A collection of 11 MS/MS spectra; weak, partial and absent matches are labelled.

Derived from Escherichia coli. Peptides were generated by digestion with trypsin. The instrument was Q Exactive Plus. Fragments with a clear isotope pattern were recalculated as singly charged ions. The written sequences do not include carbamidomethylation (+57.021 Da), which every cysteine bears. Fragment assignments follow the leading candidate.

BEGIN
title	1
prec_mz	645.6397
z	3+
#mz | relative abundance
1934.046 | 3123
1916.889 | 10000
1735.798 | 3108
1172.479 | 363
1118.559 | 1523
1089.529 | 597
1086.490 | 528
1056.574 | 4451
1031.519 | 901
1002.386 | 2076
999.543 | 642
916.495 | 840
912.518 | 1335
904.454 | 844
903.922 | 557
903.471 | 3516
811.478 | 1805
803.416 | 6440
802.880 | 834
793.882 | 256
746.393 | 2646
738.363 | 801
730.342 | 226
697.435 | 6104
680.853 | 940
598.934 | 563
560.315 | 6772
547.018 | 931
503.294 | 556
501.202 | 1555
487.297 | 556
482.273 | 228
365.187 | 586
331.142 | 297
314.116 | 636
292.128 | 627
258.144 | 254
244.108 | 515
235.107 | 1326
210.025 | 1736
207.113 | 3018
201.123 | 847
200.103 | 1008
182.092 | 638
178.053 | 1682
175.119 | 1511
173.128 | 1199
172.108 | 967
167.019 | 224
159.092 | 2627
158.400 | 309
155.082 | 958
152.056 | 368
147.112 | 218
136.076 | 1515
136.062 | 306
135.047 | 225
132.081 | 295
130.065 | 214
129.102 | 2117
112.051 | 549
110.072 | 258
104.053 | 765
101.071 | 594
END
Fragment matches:
m/z 175.119: y1
m/z 503.294: y4
m/z 560.315: y5
m/z 746.393: y6
m/z 803.416: y7
m/z 916.495: y8
m/z 1031.519: y9
m/z 1118.559: y10
m/z 680.853: y12^2
m/z 738.363: y13^2
m/z 802.880: y14^2
m/z 1735.798: y15
m/z 903.922: y16^2
m/z 200.103: b2
m/z 331.142: b3
m/z 365.187: y6-NH3^2
m/z 793.882: y14-H2O^2
m/z 182.092: b2-H2O
m/z 314.116: b3-NH3
m/z 1002.386: b9-NH3
m/z 501.202: b9-H2O^2
m/z 1172.479: b11-NH3
m/z 101.071: a1
m/z 172.108: a2
m/z 244.108: GW internal
m/z 104.053: imm(M)
m/z 159.092: imm(W)
Possible peptides:
* QAMEDNKSDIGWGSQIR (prob. 99%)
Modifications: none; Precursor error: +1.1 ppm; Measured neutral mass: 1933.897 Da

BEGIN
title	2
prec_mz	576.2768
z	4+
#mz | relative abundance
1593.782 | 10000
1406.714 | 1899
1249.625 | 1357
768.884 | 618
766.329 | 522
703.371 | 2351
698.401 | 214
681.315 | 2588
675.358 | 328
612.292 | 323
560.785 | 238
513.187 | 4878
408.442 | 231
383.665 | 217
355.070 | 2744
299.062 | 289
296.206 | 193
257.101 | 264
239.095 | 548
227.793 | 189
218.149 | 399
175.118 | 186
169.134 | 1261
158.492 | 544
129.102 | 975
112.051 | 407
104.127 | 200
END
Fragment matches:
m/z 218.149: y2
m/z 1249.625: y11
m/z 703.371: y13^2
m/z 768.884: y14^2
m/z 1593.782: y15
m/z 513.187: b5
m/z 257.101: b5^2
m/z 766.329: b8
m/z 383.665: b8^2
m/z 129.102: y1-H2O
Possible peptides:
* HGASCPVGMGVSCSADRNIKAK (prob. 90%)
Modifications: only the fixed ones; Precursor error: +0.2 ppm; Measured neutral mass: 2301.078 Da

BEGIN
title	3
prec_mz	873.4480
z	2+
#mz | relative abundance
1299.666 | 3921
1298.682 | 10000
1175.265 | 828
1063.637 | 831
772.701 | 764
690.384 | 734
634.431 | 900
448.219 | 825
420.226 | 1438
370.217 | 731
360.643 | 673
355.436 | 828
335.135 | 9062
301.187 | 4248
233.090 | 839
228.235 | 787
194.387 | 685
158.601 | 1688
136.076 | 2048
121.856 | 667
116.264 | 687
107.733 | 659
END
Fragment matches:
m/z 301.187: y3
m/z 1298.682: y13
m/z 335.135: b3
m/z 448.219: b4
m/z 420.226: a4
m/z 136.076: imm(Y)
Possible peptides:
* YNGLPSMEILGQAAPGK (prob. 60%)
Measured neutral mass: 1744.881 Da

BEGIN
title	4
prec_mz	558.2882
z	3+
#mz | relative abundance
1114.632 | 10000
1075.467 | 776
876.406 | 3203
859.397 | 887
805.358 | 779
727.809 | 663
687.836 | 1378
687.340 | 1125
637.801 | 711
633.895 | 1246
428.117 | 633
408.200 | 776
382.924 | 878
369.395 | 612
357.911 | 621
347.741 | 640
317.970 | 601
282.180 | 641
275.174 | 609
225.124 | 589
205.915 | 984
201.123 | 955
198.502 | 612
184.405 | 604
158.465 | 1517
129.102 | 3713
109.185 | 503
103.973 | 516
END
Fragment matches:
m/z 859.397: y7
m/z 1075.467: y9
m/z 637.801: y11^2
m/z 687.340: y12^2
m/z 201.123: b2
m/z 282.180: b3-H2O
m/z 687.836: y12^2 isotope
Possible peptides:
* LSVVAKSEPQDEQSR (prob. 90%)
Modifications: none; Precursor error: -0.0 ppm; Measured neutral mass: 1671.843 Da

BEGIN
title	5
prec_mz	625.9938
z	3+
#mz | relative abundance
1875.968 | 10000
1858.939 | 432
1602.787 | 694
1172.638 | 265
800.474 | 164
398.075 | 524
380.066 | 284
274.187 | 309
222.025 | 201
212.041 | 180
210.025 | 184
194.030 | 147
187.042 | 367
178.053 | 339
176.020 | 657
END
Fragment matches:
m/z 274.187: y2
m/z 800.474: y7
m/z 1172.638: y11
m/z 1602.787: b15
m/z 1875.968: parent
Possible peptides:
* RFGVEDGSVEGLRAEVR (prob. 60%)
Measured neutral mass: 1874.960 Da

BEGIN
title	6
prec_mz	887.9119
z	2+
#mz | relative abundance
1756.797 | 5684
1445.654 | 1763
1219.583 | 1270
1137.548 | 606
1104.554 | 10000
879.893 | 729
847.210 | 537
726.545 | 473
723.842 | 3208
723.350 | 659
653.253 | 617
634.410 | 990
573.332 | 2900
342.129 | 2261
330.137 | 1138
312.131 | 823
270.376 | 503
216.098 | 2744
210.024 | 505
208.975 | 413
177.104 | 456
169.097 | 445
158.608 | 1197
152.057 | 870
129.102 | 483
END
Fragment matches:
m/z 1104.554: y10
m/z 1219.583: y11
m/z 1445.654: y13
m/z 723.350: y13^2
m/z 216.098: b2
m/z 330.137: b3
m/z 129.102: y1-H2O
m/z 312.131: b3-H2O
m/z 653.253: b6-H2O
m/z 342.129: PED internal
Possible peptides:
* QSNPEDPESVLTEMAK (prob. 90%)
Modifications: none; Precursor error: +0.1 ppm; Measured neutral mass: 1773.809 Da

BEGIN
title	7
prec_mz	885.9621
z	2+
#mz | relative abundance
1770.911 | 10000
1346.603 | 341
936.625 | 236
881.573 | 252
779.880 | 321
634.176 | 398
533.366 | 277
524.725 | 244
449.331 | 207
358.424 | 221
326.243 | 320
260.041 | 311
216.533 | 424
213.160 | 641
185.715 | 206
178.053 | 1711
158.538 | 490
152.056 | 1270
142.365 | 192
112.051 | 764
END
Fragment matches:
m/z 1346.603: y13
m/z 779.880: y15^2
m/z 213.160: b2
m/z 326.243: b3
m/z 1770.911: parent
Possible peptides:
* IVLVETSHTGNMGSVAR (prob. 60%)
Measured neutral mass: 1769.910 Da

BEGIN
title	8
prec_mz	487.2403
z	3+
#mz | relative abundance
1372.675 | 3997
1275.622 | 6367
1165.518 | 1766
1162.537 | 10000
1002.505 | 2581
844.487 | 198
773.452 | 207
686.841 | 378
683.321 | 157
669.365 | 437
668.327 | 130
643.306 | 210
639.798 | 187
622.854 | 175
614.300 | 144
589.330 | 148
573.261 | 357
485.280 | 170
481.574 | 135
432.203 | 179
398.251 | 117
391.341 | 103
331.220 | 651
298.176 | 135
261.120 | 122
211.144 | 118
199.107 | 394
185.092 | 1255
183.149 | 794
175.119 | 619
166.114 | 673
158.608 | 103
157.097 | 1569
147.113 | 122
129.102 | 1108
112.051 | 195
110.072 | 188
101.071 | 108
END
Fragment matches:
m/z 175.119: y1
m/z 331.220: y2
m/z 166.114: y2^2
m/z 1002.505: y9
m/z 1162.537: y10
m/z 1275.622: y11
m/z 1372.675: y12
m/z 686.841: y12^2
m/z 185.092: b2
m/z 298.176: b3
m/z 643.306: b12^2
m/z 614.300: y5-NH3
m/z 573.261: y10-NH3^2
m/z 157.097: a2
m/z 183.149: PI-CO internal
m/z 211.144: PI internal
m/z 101.071: imm(Q)
Possible peptides:
* SPICGNSIGQDRR (prob. 99%)
Modifications: only the fixed ones; Precursor error: -0.5 ppm; Measured neutral mass: 1458.699 Da

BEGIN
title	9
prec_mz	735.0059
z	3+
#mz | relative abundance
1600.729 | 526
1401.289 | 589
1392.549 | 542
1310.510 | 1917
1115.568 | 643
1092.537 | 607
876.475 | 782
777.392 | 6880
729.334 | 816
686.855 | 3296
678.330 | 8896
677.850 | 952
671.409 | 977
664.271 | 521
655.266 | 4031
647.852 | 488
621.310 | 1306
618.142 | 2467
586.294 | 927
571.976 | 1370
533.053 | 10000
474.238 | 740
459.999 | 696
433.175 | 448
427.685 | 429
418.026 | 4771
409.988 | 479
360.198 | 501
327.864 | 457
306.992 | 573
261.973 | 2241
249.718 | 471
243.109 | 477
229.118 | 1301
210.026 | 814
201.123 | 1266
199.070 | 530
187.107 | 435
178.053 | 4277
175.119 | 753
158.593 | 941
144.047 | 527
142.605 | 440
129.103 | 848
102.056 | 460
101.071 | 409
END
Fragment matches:
m/z 175.119: y1
m/z 360.198: y3
m/z 474.238: y4
m/z 621.310: y5
m/z 678.330: y6
m/z 777.392: y7
m/z 876.475: y8
m/z 1092.537: y10
m/z 243.109: b2
m/z 664.271: b12^2
m/z 433.175: b8-H2O^2
m/z 1310.510: b12-NH3
m/z 655.266: b12-H2O^2
m/z 101.071: a1
m/z 729.334: parent-NH3^3
m/z 102.056: imm(E)
Possible peptides:
* QNGSETHEVESEVVGFNGQR (prob. 90%)
Modifications: none; Precursor error: +1.0 ppm; Measured neutral mass: 2201.996 Da

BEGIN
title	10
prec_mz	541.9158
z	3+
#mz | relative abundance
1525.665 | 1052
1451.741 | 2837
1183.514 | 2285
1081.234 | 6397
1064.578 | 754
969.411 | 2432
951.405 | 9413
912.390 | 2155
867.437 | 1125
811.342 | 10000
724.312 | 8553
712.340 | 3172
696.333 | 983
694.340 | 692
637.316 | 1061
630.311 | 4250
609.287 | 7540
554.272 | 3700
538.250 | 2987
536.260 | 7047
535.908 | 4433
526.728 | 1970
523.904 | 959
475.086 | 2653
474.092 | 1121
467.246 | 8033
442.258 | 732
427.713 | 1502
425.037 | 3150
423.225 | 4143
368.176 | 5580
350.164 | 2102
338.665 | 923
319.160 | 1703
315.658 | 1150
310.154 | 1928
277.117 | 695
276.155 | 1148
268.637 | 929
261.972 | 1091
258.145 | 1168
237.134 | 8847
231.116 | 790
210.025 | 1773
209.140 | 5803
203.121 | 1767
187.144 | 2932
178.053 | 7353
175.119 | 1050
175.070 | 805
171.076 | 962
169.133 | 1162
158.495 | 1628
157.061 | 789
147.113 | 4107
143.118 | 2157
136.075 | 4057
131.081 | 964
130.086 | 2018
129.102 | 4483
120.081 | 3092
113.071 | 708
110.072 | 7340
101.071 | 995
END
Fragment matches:
m/z 147.113: y1
m/z 276.155: y2
m/z 423.225: y3
m/z 538.250: y4
m/z 609.287: y5
m/z 724.312: y6
m/z 811.342: y7
m/z 912.390: y8
m/z 969.411: y9
m/z 237.134: b2
m/z 368.176: b3
m/z 467.246: b4
m/z 554.272: b5
m/z 712.340: b7
m/z 129.102: y1-H2O
m/z 130.086: y1-NH3
m/z 258.145: y2-H2O
m/z 951.405: y9-H2O
m/z 526.728: y10-H2O^2
m/z 350.164: b3-H2O
m/z 536.260: b5-H2O
m/z 268.637: b5-H2O^2
m/z 637.316: b6-H2O
m/z 319.160: b6-H2O^2
m/z 694.340: b7-H2O
m/z 1183.514: b12-H2O
m/z 209.140: a2
m/z 535.908: parent-H2O^3
m/z 203.121: VM-CO internal
m/z 231.116: VM internal
m/z 277.117: FE internal
m/z 110.072: imm(H)
m/z 120.081: imm(F)
Possible peptides:
* HVMVSTGTSDADFEK (prob. 99%)
Modifications: none; Precursor error: +0.6 ppm; Measured neutral mass: 1622.726 Da

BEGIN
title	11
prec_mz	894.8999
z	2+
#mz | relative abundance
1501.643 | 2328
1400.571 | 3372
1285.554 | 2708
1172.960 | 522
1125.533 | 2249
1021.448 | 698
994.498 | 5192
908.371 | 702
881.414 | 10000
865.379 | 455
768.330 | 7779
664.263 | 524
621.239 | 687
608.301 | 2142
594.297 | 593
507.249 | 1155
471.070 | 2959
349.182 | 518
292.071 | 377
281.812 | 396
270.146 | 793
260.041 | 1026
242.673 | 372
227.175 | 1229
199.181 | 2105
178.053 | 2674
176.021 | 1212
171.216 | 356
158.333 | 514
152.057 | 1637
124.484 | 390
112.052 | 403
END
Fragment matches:
m/z 349.182: y3
m/z 507.249: y5
m/z 608.301: y6
m/z 768.330: y7
m/z 881.414: y8
m/z 994.498: y9
m/z 1125.533: y10
m/z 1285.554: y11
m/z 1400.571: y12
m/z 1501.643: y13
m/z 664.263: b6
m/z 908.371: b8
m/z 270.146: b3-H2O
m/z 199.181: II-CO internal
m/z 227.175: II internal
Possible peptides:
* SSITDCMIICTGTSSR (prob. 99%)
Modifications: only the fixed ones; Precursor error: +0.0 ppm; Measured neutral mass: 1787.785 Da